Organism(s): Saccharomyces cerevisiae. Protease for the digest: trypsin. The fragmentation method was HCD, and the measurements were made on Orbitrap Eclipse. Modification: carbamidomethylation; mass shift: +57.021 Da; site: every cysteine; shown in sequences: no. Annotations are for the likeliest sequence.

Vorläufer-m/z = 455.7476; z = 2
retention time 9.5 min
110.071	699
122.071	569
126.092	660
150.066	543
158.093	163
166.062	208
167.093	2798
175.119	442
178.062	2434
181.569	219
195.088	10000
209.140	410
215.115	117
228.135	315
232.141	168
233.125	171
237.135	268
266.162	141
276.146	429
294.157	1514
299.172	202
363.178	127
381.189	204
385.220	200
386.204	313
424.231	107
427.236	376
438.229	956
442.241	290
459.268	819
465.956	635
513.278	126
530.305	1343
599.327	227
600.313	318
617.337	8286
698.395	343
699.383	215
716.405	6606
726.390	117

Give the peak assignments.
175.12 = y1 +R | 232.14 = y2 +G | 459.27 = y4 +GK[Acetyl] | 530.31 = y5 +A | 617.34 = y6 +S | 716.41 = y7 +V | 427.24 = y8 2+ +H | 195.09 = b2 +GH | 294.16 = b3 +V | 381.19 = b4 +S | 158.09 = y1-NH3 | 215.12 = y2-NH3 | 385.22 = y3-NH3 | 442.24 = y4-NH3 | 513.28 = y5-NH3 | 599.33 = y6-H2O | 600.31 = y6-NH3 | 698.40 = y7-H2O | 699.38 = y7-NH3 | 276.15 = b3-H2O | 363.18 = b4-H2O | 167.09 = a2 | 266.16 = a3 | 209.14 = int. HV-CO | 228.14 = int. GK[Acetyl] | 237.14 = int. HV | 299.17 = int. AGK[Acetyl] | 386.20 = int. SAGK[Acetyl] | 110.07 = immonium H | 126.09 = immonium K(ac)-NH3

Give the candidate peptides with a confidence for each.
GHVSAGK[Acetyl]GR [very strong]

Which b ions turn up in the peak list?
b2, b3 and b4.

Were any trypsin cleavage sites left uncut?
The peptide contains none.

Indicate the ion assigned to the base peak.
m/z: 195.088 | Ion: b2 | Description: the first 2 residues (GH), charge 1+